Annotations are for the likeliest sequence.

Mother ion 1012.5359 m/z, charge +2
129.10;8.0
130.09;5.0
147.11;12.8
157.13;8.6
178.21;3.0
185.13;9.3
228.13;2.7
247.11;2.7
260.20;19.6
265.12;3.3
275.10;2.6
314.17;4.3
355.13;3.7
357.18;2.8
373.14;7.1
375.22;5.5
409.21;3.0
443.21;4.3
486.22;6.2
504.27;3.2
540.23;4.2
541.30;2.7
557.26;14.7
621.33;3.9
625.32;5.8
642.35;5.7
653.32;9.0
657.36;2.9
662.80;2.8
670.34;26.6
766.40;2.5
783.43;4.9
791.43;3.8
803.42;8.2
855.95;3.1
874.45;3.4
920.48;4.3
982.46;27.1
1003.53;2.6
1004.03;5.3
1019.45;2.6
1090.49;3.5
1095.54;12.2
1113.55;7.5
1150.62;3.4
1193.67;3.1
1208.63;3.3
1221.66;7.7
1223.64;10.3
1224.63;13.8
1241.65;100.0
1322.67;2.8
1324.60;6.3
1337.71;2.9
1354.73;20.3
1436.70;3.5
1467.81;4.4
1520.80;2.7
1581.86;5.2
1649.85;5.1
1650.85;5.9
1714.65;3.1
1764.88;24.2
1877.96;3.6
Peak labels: y1 147.11, y2 260.20, y3 375.22, y4 504.27, y7 803.42, y8 874.45, y11 1241.65, y11++ 621.33, y12 1354.73, y13 1467.81, y14 1581.86, y14++ 791.43, y15++ 855.95, y16++ 920.48, b2 185.13, b3 314.17, b4 443.21, b5 557.26, b6 670.34, b7 783.43, b10 1150.62, b11 1221.66, b14 1520.80, b15 1649.85, b16 1764.88, b17 1877.96, y1-H2O 129.10, y1-NH3 130.09, y11-H2O 1223.64, y11-NH3 1224.63, y12-NH3 1337.71, b5-NH3 540.23, b6-NH3 653.32, b7-NH3 766.40, a2 157.13, a6 642.35, a11 1193.67, parent-H2O++ 1003.53, parent-NH3++ 1004.03, internal NL 228.13, internal EQ[Deamidated]N-H2O 355.13, internal Q[Deamidated]NL 357.18, internal EQ[Deamidated]N 373.14, internal IEQ[Deamidated]N 486.22, b15 isotope 1650.85
Hits:
1) AIEQ[Deamidated]NLIPNRAPTTEDLK (99%)
PTMs: deamidation on Q4
Chemical formula: C87H146N24O31
Cleavages seen: 12 of 17
Observed mass: 2023.057 Da

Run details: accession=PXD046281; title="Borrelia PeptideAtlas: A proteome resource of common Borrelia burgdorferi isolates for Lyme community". The sample is from Borreliella burgdorferi. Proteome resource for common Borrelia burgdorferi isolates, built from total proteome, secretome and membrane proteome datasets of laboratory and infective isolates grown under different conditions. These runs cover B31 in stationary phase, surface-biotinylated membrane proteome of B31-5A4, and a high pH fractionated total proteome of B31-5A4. Sample details: run type: fraction series; strain: B31-5A4; extract: total proteome, high pH reversed-phase fractionation; fraction: fraction 13.